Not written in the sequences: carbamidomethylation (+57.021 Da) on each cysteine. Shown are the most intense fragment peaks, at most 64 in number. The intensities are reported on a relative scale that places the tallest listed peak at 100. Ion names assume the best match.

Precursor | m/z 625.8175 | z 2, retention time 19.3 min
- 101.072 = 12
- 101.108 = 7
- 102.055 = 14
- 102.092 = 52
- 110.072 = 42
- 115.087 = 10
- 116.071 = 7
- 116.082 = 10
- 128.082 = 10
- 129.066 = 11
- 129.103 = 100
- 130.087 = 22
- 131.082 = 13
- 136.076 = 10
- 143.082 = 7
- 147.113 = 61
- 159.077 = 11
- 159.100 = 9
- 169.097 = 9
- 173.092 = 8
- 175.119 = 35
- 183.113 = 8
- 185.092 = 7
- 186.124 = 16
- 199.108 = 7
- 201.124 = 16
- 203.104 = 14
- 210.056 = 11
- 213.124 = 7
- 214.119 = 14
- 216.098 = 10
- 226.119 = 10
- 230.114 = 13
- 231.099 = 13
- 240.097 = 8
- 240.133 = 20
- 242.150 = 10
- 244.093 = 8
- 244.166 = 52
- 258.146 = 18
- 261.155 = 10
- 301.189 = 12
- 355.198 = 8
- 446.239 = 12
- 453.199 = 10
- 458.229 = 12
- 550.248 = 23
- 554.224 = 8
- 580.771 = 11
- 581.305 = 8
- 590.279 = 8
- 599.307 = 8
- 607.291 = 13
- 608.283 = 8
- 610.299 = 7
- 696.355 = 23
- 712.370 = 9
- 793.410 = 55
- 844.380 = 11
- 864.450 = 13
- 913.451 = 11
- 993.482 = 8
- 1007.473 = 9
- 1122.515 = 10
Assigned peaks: 147.11 (y1 +K); 244.17 (y2 +P); 599.31 (y5 +PEE); 696.36 (y6 +P); 793.41 (y7 +P); 864.45 (y8 +A); 993.48 (y9 +E); 1122.52 (y10 +E); 258.15 (b2 +KE); 458.23 (b4 +EA); 1007.47 (b9); 129.10 (y1-H2O); 130.09 (y1-NH3); 355.20 (y3-H2O); 240.13 (b2-H2O); 101.11 (a1); 453.20 (int PPEE); 550.25 (int PPPEE); 102.06 (imm(E))
Candidates:
- KEEAPPPEEPK	0.99
Modifications: none; Monoisotopic mass: 1249.6190 Da; Precursor error: +1.1 ppm; Intensity explained: 46%; Cleavages seen: 8 of 10; From protein: Uncharacterized protein (C25A8.2, Q18144); Position in protein: 83-93; Residues whose order the peaks leave open: P7-E9

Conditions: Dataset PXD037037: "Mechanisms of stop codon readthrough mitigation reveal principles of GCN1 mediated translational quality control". Organisms in this study: Caenorhabditis elegans and Homo sapiens. Proteins were subjected to digestion with trypsin. Mass spectrometer: Q Exactive HF. Fragmentation method: HCD.